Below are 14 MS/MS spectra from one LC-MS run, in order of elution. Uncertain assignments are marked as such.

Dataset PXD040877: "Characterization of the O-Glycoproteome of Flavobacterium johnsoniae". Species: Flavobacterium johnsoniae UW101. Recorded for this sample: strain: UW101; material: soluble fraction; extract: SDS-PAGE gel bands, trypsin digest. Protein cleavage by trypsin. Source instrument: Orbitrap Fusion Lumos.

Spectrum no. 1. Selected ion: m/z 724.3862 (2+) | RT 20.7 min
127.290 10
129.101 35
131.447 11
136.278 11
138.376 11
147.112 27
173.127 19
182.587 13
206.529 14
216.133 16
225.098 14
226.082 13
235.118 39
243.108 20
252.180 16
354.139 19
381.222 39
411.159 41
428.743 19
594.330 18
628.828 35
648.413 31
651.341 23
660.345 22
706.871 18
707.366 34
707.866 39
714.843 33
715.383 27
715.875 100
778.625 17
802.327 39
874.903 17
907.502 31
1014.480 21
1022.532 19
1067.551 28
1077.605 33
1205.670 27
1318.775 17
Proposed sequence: QNQGLQIREPHK
P(correct): 90%
Alternatives: nothing close
Peak assignments: 147.112 -> y(1) | 381.222 -> y(3) | 907.502 -> y(7) | 1077.605 -> y(9) | 1205.670 -> y(10) | 660.345 -> y(11) 2+ | 243.108 -> b(2) | 1067.551 -> b(9) | 651.341 -> b(11) 2+ | 129.101 -> y(1)-H2O | 594.330 -> y(10)-H2O 2+ | 225.098 -> b(2)-H2O | 226.082 -> b(2)-NH3 | 354.139 -> b(3)-NH3 | 411.159 -> b(4)-NH3 | 715.383 -> parent-H2O 2+ | 715.875 -> parent-NH3 2+ | 235.118 -> internal-PH

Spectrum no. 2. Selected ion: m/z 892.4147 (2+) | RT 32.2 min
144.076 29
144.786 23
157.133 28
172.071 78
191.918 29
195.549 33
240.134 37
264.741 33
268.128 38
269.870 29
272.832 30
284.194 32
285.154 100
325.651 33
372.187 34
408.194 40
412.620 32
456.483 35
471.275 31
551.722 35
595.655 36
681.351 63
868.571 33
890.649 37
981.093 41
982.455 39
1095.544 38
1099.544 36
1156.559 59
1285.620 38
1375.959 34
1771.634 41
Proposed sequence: NGLSEGMLWDYKENK
P(correct): 90%
Alternatives: nothing close
Peak assignments: 681.351 -> y(5) | 982.455 -> y(7) | 1095.544 -> y(8) | 172.071 -> b(2) | 285.154 -> b(3) | 372.187 -> b(4) | 268.128 -> b(3)-NH3 | 144.076 -> a(2)

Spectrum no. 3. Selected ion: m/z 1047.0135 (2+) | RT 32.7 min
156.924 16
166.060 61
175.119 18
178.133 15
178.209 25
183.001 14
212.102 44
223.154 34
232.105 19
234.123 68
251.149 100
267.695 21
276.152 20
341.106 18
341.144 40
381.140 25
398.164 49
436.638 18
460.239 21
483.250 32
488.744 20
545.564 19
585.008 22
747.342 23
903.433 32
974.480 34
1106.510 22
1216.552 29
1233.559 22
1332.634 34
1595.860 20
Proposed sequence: LHPNEGIVQMAGVEDNLEK
P(correct): 90%
Alternatives: nothing close
Peak assignments: 276.152 -> y(2) | 747.342 -> y(6) | 903.433 -> y(8) | 974.480 -> y(9) | 1233.559 -> y(11) | 1332.634 -> y(12) | 251.149 -> b(2) | 1216.552 -> y(11)-NH3 | 223.154 -> a(2) | 341.144 -> internal-PNE | 398.164 -> internal-PNEG

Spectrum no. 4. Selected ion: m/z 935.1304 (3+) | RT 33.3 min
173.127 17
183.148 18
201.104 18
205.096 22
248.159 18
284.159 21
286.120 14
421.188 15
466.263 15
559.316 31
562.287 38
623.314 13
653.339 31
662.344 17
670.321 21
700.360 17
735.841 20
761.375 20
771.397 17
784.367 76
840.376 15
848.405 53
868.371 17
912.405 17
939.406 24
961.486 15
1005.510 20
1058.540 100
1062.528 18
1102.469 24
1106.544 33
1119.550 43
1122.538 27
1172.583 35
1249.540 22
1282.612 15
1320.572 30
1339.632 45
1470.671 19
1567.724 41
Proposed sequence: LSTALKEEHNVTMLNPLSSDLSTM[Oxidation]R
P(correct): 60%
Alternatives: nothing close
Peak assignments: 623.314 -> y(5) | 912.405 -> y(8) | 1122.538 -> y(10) | 562.287 -> b(10) 2+ | 662.344 -> b(12) 2+ | 559.316 -> y(5)-CH4SO | 761.375 -> y(7)-CH4SO | 848.405 -> y(8)-CH4SO | 961.486 -> y(9)-CH4SO | 1058.540 -> y(10)-CH4SO | 1172.583 -> y(11)-CH4SO | 284.159 -> b(3)-H2O | 1106.544 -> b(10)-NH3 | 653.339 -> b(12)-H2O 2+ | 173.127 -> a(2)

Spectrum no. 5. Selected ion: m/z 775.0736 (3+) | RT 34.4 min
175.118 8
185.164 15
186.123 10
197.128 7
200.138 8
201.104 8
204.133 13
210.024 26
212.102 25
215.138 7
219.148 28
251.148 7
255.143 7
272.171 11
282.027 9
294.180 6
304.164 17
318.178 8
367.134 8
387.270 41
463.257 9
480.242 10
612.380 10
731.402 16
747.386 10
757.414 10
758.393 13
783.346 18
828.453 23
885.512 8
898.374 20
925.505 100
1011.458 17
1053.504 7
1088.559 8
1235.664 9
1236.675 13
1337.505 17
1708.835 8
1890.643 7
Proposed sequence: VFGIAKPQSC[Carbamidomethyl]PNVPSEILNPR
P(correct): 90%
Alternatives: nothing close
Peak assignments: 175.118 -> y(1) | 272.171 -> y(2) | 612.380 -> y(5) | 828.453 -> y(7) | 925.505 -> y(8) | 463.257 -> y(8) 2+ | 1235.664 -> y(11) | 304.164 -> b(3) | 1088.559 -> b(10) | 255.143 -> y(2)-NH3 | 219.148 -> a(2) | 318.178 -> internal-FGI | 1236.675 -> y(11) isotope

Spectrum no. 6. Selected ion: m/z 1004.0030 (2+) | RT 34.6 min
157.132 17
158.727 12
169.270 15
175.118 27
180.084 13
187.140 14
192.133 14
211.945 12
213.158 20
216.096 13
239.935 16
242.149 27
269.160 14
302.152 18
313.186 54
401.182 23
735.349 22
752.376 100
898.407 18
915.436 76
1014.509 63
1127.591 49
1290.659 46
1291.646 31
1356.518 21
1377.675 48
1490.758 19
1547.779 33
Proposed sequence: ISQMGLSYLVYPGANHTR
P(correct): 99%
Alternatives: nothing close
Peak assignments: 175.118 -> y(1) | 752.376 -> y(7) | 915.436 -> y(8) | 1014.509 -> y(9) | 1127.591 -> y(10) | 1290.659 -> y(11) | 1377.675 -> y(12) | 1490.758 -> y(13) | 1547.779 -> y(14) | 735.349 -> y(7)-NH3 | 898.407 -> y(8)-NH3 | 213.158 -> internal-LV | 216.096 -> internal-SQ | 302.152 -> internal-MGL

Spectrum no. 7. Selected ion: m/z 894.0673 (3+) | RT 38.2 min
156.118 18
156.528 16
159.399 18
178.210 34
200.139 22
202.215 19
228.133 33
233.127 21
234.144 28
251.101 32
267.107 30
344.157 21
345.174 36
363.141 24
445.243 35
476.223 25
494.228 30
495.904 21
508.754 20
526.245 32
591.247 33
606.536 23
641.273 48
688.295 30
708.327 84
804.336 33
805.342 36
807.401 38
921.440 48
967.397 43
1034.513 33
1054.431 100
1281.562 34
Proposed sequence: EHNIDVVNLSDYNISYYDYESK
P(correct): 99%
Alternatives: nothing close
Peak assignments: 234.144 -> y(2) | 526.245 -> y(4) | 641.273 -> y(5) | 804.336 -> y(6) | 967.397 -> y(7) | 1054.431 -> y(8) | 1281.562 -> y(10) | 267.107 -> b(2) | 494.228 -> b(4) | 708.327 -> b(6) | 807.401 -> b(7) | 921.440 -> b(8) | 1034.513 -> b(9) | 345.174 -> y(3)-H2O | 363.141 -> b(3)-H2O | 476.223 -> b(4)-H2O | 591.247 -> b(5)-H2O | 508.754 -> b(9)-H2O 2+ | 200.139 -> internal-NI-CO | 228.133 -> internal-NI | 251.101 -> internal-SY

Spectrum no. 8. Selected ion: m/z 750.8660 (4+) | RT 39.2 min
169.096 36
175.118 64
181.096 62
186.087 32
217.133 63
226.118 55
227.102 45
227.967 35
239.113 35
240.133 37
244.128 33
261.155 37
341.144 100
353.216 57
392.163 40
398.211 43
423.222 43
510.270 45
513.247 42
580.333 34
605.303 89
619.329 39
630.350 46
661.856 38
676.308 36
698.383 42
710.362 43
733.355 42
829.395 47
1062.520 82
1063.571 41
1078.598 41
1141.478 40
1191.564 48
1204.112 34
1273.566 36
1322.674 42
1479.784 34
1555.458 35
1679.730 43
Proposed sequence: M[Oxidation]PFSIGAHPAIALPENFENYSFKFEK
P(correct): 90%
Alternatives: nothing close
Peak assignments: 423.222 -> y(3) | 698.383 -> y(5) | 1062.520 -> y(8) | 1191.564 -> y(9) | 392.163 -> b(3) | 513.247 -> b(10) 2+ | 605.303 -> b(12) 2+ | 1322.674 -> b(13) | 661.856 -> b(13) 2+ | 181.096 -> b(2)-CH4SO | 341.144 -> internal-PEN | 353.216 -> internal-PAIA | 510.270 -> internal-SFKF

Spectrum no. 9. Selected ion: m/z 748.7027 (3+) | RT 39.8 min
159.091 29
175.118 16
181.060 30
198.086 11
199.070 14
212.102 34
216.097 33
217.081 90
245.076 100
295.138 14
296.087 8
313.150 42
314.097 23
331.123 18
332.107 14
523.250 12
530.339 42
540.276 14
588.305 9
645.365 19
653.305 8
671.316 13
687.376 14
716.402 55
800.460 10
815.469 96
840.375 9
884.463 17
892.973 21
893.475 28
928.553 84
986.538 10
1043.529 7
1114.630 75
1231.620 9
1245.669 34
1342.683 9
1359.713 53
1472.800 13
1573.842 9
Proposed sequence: DESQPNTLNMWIVADNLRK
P(correct): 99%
Alternatives: nothing close
Peak assignments: 530.339 -> y(4) | 645.365 -> y(5) | 716.402 -> y(6) | 815.469 -> y(7) | 928.553 -> y(8) | 1114.630 -> y(9) | 1245.669 -> y(10) | 1359.713 -> y(11) | 1472.800 -> y(12) | 1573.842 -> y(13) | 892.973 -> y(15) 2+ | 245.076 -> b(2) | 332.107 -> b(3) | 1342.683 -> y(11)-NH3 | 884.463 -> y(15)-NH3 2+ | 314.097 -> b(3)-H2O | 217.081 -> a(2) | 198.086 -> internal-SQ-H2O | 212.102 -> internal-PN | 216.097 -> internal-SQ | 295.138 -> internal-SQP-H2O | 313.150 -> internal-SQP | 540.276 -> internal-PNTLN | 671.316 -> internal-PNTLNM | 159.091 -> immonium W | 893.475 -> y(15) 2+ isotope

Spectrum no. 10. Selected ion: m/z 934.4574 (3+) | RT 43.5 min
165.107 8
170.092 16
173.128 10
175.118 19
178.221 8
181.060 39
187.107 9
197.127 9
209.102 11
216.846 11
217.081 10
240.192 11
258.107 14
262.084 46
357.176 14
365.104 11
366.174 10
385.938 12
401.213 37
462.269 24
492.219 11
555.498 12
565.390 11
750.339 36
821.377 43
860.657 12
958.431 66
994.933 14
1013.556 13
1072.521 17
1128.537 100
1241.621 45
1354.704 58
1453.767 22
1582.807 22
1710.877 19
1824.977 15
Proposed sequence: NM[Oxidation]GSGLDTVSIQEVLLGLHAGYEPER
P(correct): 90%
Alternatives: nothing close
Peak assignments: 175.118 -> y(1) | 401.213 -> y(3) | 750.339 -> y(6) | 821.377 -> y(7) | 958.431 -> y(8) | 1128.537 -> y(10) | 1241.621 -> y(11) | 1354.704 -> y(12) | 1453.767 -> y(13) | 1582.807 -> y(14) | 1710.877 -> y(15) | 262.084 -> b(2) | 187.107 -> internal-VS | 209.102 -> internal-HA | 217.081 -> internal-DT | 258.107 -> internal-QE | 357.176 -> internal-QEV

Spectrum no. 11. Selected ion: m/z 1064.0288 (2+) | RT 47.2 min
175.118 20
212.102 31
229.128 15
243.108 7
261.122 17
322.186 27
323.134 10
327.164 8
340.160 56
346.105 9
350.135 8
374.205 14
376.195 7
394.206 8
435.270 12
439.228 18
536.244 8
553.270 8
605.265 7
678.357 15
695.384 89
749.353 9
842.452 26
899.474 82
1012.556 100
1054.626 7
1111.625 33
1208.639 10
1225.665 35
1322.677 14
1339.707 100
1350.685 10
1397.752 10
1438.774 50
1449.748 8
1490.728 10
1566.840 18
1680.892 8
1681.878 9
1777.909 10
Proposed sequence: SDFPNQVNNVLGFPYIFR
P(correct): 99%
Alternatives: nothing close
Peak assignments: 175.118 -> y(1) | 322.186 -> y(2) | 435.270 -> y(3) | 695.384 -> y(5) | 842.452 -> y(6) | 899.474 -> y(7) | 1012.556 -> y(8) | 1111.625 -> y(9) | 1225.665 -> y(10) | 1339.707 -> y(11) | 1438.774 -> y(12) | 1566.840 -> y(13) | 1680.892 -> y(14) | 350.135 -> b(3) | 678.357 -> y(5)-NH3 | 1208.639 -> y(10)-NH3 | 1322.677 -> y(11)-NH3 | 212.102 -> internal-PN | 243.108 -> internal-NQ | 261.122 -> internal-PY | 340.160 -> internal-PNQ | 374.205 -> internal-PYI | 439.228 -> internal-PNQV | 553.270 -> internal-PNQVN

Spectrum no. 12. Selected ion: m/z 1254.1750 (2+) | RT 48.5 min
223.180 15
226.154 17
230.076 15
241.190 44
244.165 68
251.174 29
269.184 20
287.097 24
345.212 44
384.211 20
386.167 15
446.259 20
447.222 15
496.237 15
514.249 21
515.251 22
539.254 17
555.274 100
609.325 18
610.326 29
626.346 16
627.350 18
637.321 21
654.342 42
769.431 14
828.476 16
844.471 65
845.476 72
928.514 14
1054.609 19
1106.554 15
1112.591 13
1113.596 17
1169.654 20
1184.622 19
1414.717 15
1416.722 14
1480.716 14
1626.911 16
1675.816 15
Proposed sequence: FGIETSFVDITKLDIVEAAITPK
P(correct): 90%
Alternatives: nothing close
Peak assignments: 244.165 -> y(2) | 345.212 -> y(3) | 828.476 -> y(8) | 1169.654 -> y(11) | 1626.911 -> y(15) | 447.222 -> b(4) | 226.154 -> y(2)-H2O | 928.514 -> y(17)-NH3 2+

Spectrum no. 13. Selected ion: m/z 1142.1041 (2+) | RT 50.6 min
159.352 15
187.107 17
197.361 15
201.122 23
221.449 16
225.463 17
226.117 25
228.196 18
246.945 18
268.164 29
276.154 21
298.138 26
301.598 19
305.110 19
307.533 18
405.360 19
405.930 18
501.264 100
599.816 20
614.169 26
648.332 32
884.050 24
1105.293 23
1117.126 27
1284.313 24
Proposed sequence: VSVTSDLSVATVYLSIFPQEK
P(correct): 60%
Alternatives: nothing close
Peak assignments: 276.154 -> y(2) | 501.264 -> y(4) | 648.332 -> y(5) | 187.107 -> b(2) | 268.164 -> b(3)-H2O

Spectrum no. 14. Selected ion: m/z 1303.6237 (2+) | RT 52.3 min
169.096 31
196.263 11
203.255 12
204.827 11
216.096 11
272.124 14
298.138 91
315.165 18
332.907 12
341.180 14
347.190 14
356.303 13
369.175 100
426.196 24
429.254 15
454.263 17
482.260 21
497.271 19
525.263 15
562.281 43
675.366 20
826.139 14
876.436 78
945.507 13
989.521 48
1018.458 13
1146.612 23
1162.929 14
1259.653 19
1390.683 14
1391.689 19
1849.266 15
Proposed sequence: GVPAEALGGFADMMNGVISNLSQEAK
P(correct): 90%
Alternatives: nothing close
Peak assignments: 347.190 -> y(3) | 562.281 -> y(5) | 675.366 -> y(6) | 876.436 -> y(8) | 989.521 -> y(9) | 1259.653 -> y(12) | 1390.683 -> y(13) | 525.263 -> b(6) | 497.271 -> a(6) | 272.124 -> internal-AEA | 298.138 -> internal-PAE | 315.165 -> internal-ISN | 369.175 -> internal-PAEA | 482.260 -> internal-PAEAL | 1391.689 -> y(13) isotope